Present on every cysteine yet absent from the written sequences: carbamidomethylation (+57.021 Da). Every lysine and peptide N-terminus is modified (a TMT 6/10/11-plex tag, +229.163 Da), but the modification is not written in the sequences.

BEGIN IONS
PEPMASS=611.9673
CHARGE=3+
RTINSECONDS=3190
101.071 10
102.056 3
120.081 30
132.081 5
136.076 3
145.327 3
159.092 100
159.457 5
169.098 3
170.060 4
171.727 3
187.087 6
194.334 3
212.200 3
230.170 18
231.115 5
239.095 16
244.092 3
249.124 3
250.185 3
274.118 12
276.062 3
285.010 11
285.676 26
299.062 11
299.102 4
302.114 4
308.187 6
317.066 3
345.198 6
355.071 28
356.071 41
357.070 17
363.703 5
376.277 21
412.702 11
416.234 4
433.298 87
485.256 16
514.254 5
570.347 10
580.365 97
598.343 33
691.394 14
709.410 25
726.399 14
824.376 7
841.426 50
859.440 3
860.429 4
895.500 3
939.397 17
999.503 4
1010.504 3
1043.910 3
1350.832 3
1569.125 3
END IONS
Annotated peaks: 376.277 (y1), 433.298 (y2), 580.365 (y3), 709.410 (y4), 345.198 (b1), 416.234 (b2), 824.376 (b5), 939.397 (b6), 691.394 (y4-H2O), 485.256 (b3-H3PO4), 598.343 (b4-H3PO4), 726.399 (b5-H3PO4), 841.426 (b6-H3PO4), 244.092 (int QD), 274.118 (int DW-CO), 302.114 (int DW), 101.071 (immonium Q), 102.056 (immonium E), 120.081 (immonium F), 159.092 (immonium W), 230.170 (cleaved tag)
Best hit: DAS[Phospho]LQDWEFGK
Estimated probability: 99%
Other contenders: none
PTMs: phosphorylation on S3 | Chemical formula: C74[13C]8H123N16[15N]2O27P | Theoretical neutral mass: 1832.8752 Da | Intensity explained: 68% | Order not fixed by the main ion series: S3-Q5

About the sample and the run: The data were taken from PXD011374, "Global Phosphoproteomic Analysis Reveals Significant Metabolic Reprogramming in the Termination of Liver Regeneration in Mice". Organism: Mus musculus. Sample conditions: material: liver; extract: phosphopeptides (IMAC enrichment). Cleaved with trypsin. MS instrument: Q Exactive Plus | fragmentation: HCD.